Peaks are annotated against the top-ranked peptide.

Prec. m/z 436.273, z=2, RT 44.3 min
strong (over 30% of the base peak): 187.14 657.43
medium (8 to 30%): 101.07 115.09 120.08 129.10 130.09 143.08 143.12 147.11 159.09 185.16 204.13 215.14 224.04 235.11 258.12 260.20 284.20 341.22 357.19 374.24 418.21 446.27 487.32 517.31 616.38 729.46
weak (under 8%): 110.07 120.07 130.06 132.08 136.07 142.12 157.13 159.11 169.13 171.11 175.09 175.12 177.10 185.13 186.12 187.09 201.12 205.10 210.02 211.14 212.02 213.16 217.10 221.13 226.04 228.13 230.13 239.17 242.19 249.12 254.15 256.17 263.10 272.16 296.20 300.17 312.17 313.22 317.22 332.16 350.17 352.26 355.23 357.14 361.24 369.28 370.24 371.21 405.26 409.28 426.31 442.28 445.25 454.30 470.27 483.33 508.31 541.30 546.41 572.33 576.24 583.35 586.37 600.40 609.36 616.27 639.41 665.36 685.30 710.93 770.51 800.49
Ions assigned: 147.11 y1 | 260.20 y2 | 446.27 y3 | 517.31 y4 | 616.38 y5 | 729.46 y6 | 800.49 y7 | 143.08 b2 | 256.17 b3 | 355.23 b4 | 129.10 y1-H2O | 130.09 y1-NH3 | 242.19 y2-H2O | 115.09 a2 | 284.20 AIV internal | 357.19 VAW internal | 371.21 AWL internal | 470.27 IVAW internal | 159.09 W immonium
ID: AAIVAWLK
Assignment confidence: 99%
Competing matches: none
Mods: none
Monoisotopic mass: 870.5327 Da
Backbone bonds with an ion: 7 of 7
Residues the ladder does not order: none
Likely co-fragmented peptide: TLGLLGLGK, 2+, precursor 436.28. Ions: 204.13 y2 | 215.14 b2 | 272.16 b3 | 317.22 y3 | 374.24 y4 | 487.32 y5 | 600.40 y6 | 657.43 y7 | 770.51 y8

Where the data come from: Proteins were proteolysed with trypsin. Spectrometer: Q Exactive HF.